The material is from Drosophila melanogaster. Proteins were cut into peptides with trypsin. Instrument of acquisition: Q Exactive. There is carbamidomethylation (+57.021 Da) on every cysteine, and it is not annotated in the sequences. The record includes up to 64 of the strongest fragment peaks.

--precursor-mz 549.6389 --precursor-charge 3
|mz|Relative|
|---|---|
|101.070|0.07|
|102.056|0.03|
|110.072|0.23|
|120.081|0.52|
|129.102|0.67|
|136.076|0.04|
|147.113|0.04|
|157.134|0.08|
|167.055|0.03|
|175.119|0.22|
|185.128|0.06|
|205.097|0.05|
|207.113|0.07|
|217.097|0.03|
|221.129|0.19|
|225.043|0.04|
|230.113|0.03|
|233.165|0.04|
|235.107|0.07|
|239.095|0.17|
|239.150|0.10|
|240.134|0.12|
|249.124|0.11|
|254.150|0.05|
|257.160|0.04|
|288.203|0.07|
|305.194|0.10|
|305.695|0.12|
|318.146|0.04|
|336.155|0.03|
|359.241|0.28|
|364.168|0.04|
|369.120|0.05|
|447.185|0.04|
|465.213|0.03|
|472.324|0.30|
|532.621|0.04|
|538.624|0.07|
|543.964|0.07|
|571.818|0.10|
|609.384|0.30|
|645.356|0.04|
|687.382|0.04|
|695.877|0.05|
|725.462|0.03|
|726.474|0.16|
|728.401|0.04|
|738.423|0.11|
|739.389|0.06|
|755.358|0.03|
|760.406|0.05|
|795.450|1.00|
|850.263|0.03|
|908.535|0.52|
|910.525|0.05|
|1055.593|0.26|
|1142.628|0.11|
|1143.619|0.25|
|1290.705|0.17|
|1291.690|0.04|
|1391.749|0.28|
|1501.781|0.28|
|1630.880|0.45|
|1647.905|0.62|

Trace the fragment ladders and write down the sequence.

Precursor record: m/z 549.6389 | charge 3+ | neutral mass 1645.895 Da.

y series, C-terminal residue first, counted from water plus a proton (19.018):
y1 175.119: +156.101 = R
y2 288.203: +113.084 = L/I
y3 359.241: +71.038 = A
y4 472.324: +113.083 = L/I
y5 609.384: +137.060 = H
y6 738.423: +129.039 = E
y7 795.450: +57.027 = G
y8 908.535: +113.085 = L/I
y9 1055.593: +147.058 = F
y10 1142.628: +87.035 = S
What remains between the final y ion and the whole peptide (MH+)? 504.27 = a gap, left open

We read the b series from the N-terminus, starting from a proton (1.007):
b2 257.160: +256.153 = maybe K + Q; order not shown
b 739.389: +482.229 = a gap, left open

Given the precursor mass, the b ion at 257.160 and the y ion at 1142.628 break bonds that are 248.12 apart: maybe F + T; order not shown

That gives (256.153 Da)(248.12 Da)SFLGEHLALR; these steps do not settle the rest. Each L may be isoleucine.

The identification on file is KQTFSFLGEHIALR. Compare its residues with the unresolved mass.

- KQ: calculated 256.154, observed 256.153
- TF: calculated 248.116, observed 248.12
Total: 1645.894 Da calculated, 1645.895 Da from the precursor.

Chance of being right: 99%
Labelled peaks: 175.119 is y1, 288.203 is y2, 359.241 is y3, 472.324 is y4, 609.384 is y5, 305.194 is y5^2, 738.423 is y6, 795.450 is y7, 908.535 is y8, 1055.593 is y9, 1142.628 is y10, 571.818 is y10^2, 645.356 is y11^2, 695.877 is y12^2, 257.160 is b2, 739.389 is b6, 1501.781 is y13-NH3, 239.150 is b2-H2O, 240.134 is b2-NH3, 120.081 is b2-H2O^2, 543.964 is precursor-NH3^3, 157.134 is internal IA-CO, 185.128 is internal IA, 207.113 is internal FS-CO, 217.097 is internal FS-H2O, 221.129 is internal TF-CO, 230.113 is internal QT, 235.107 is internal FS, 249.124 is internal TF, 318.146 is internal TFS-H2O, 336.155 is internal TFS, 101.070 is Imm-Q, 102.056 is Imm-E, 110.072 is Imm-H